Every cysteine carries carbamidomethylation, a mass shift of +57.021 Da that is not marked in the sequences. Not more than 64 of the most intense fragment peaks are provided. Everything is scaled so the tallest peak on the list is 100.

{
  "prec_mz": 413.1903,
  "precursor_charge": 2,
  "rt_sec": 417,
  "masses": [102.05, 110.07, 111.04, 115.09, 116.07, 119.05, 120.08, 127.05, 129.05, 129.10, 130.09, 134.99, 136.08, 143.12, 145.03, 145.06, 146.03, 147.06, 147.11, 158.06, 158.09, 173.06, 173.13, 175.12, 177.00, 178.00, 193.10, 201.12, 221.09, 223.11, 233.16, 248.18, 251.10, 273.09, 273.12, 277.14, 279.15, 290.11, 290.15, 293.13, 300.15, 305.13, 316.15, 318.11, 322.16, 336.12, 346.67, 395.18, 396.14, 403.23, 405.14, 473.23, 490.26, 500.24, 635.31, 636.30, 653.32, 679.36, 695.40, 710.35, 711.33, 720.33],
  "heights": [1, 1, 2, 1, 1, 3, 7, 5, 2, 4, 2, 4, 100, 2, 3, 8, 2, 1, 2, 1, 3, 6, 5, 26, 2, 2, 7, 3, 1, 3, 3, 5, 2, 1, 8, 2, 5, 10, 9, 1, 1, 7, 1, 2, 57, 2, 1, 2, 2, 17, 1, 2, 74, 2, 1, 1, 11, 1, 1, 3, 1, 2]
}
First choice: DGYSIDR
Confidence in the match: 0.99
Runners-up: none
Mods: none
Explained intensity: 66%
Cleavages seen: 6 of 6
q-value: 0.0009
Protein's organism: Dictyostelium discoideum
Stretches of unproven order: none
Peak annotations: {"y1": 175.12, "y2": 290.15, "y3": 403.23, "y4": 490.26, "y5": 653.32, "y6": 710.35, "b2": 173.06, "b3": 336.12, "y1-NH3": 158.09, "y2-NH3": 273.12, "y4-NH3": 473.23, "y5-H2O": 635.31, "y5-NH3": 636.30, "y6-H2O 2+": 346.67, "b3-H2O": 318.11, "b4-H2O": 405.14, "a2": 145.06, "int(SI-CO)": 173.13, "int(GY-CO)": 193.10, "int(SI)": 201.12, "int(GY)": 221.09, "int(YS-CO)": 223.11, "int(YS)": 251.10, "int(SID)": 316.15, "immonium Y": 136.08}

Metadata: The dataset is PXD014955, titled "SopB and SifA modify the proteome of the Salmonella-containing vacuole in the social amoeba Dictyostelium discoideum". The study's record names Dictyostelium discoideum and Salmonella enterica subsp. enterica serovar Typhimurium str. 14028S. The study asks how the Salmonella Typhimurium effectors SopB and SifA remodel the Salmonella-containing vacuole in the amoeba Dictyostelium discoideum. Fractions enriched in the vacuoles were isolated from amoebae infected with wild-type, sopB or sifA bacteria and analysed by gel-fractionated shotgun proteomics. Sample details: fraction: gel slice 2. Protein digestion was performed with trypsin. Acquisition: HCD on Q Exactive.